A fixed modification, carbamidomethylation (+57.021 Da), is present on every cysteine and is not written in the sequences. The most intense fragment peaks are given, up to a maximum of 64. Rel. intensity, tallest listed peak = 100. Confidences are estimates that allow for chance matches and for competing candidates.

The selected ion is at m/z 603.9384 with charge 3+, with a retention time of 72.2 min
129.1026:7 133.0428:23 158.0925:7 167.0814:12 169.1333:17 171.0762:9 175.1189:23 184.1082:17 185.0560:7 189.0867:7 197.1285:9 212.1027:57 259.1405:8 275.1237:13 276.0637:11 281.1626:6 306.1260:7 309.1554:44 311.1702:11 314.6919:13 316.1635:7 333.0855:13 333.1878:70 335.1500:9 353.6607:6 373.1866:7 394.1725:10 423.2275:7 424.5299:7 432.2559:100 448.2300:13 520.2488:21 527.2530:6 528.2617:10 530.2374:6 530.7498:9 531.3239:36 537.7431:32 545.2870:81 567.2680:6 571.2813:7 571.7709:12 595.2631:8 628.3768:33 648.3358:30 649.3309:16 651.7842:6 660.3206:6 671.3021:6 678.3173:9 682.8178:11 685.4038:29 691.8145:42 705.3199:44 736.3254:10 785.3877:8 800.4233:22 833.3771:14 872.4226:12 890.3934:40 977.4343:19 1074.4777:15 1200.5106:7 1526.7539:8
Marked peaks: {"175.1189": "y1+", "335.1500": "y2+", "448.2300": "y3+", "545.2870": "y4+", "705.3199": "y5+", "890.3934": "y7+", "1074.4777": "y9+", "537.7431": "y9++", "691.8145": "y12++", "736.3254": "b7+", "833.3771": "b8+", "977.4343": "b10+", "158.0925": "y1-NH3+", "528.2617": "y4-NH3+", "682.8178": "y12-H2O++", "189.0867": "a2+", "309.1554": "int(PNP)", "520.2488": "int(PNPPN)", "133.0428": "C(cam) immonium"}
Possible sequences:
1) ESPNPPNPSGQCPICR (very strong)
Modified residues: only the fixed ones; Calculated monoisotopic mass: 1808.7934 Da; Intensity explained: 39%; Bond coverage: 10 of 15; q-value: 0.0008; Precursor neutral mass: 1808.793 Da; Residues the ladder does not order: E1-N4, P5-N7

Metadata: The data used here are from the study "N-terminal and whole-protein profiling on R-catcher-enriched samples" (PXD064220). The sample was obtained from Homo sapiens. Peptides were generated by digestion with trypsin. Acquisition: HCD on Q Exactive.